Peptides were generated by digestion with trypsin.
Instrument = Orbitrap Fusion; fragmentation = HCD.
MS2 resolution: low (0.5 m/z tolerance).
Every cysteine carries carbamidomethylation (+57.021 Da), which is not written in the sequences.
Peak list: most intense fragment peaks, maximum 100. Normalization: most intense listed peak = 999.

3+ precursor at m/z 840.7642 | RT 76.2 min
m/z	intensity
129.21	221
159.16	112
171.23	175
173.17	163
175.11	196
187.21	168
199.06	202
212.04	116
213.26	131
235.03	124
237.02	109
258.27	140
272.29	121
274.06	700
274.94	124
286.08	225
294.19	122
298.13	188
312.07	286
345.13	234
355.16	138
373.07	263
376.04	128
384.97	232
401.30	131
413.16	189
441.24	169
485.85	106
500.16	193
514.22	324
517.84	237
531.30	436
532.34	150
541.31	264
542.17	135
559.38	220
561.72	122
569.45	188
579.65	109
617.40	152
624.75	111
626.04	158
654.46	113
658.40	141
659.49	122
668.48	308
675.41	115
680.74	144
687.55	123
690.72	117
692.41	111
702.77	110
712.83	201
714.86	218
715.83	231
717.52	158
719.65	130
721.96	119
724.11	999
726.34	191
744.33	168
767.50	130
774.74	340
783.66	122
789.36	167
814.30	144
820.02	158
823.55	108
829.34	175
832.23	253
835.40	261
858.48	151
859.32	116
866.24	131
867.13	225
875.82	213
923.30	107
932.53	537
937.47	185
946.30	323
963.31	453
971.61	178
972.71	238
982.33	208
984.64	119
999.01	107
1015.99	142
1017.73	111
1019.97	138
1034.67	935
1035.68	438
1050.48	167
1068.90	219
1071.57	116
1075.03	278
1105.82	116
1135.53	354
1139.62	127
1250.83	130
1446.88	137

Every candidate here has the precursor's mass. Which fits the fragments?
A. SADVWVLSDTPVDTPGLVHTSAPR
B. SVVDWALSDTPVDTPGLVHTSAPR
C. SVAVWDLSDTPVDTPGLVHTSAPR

A: SADVWVLSDTPVDTPGLVHTSAPR.

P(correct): 99%
Peak labels: 724.11: y14²⁺, 1034.67: y10, 274.06: b3, 1035.68: y10+i, 531.30: y5, 1135.53: y11, 774.74: y15²⁺, 514.22: y5-NH3, 668.48: y6, 541.31: b5-H2O, 373.07: b4, 832.23: y16²⁺, 559.38: b5, 875.82: y17²⁺, 175.11: y1, 413.16: y4-NH3, 937.47: y9, 626.04: y12²⁺, 858.48: b8, 532.34: y5+i, 658.40: b6, 355.16: b4-H2O, 1446.88: y14, 767.50: y7, 1250.83: y12, 272.29: y2, 675.41: y13²⁺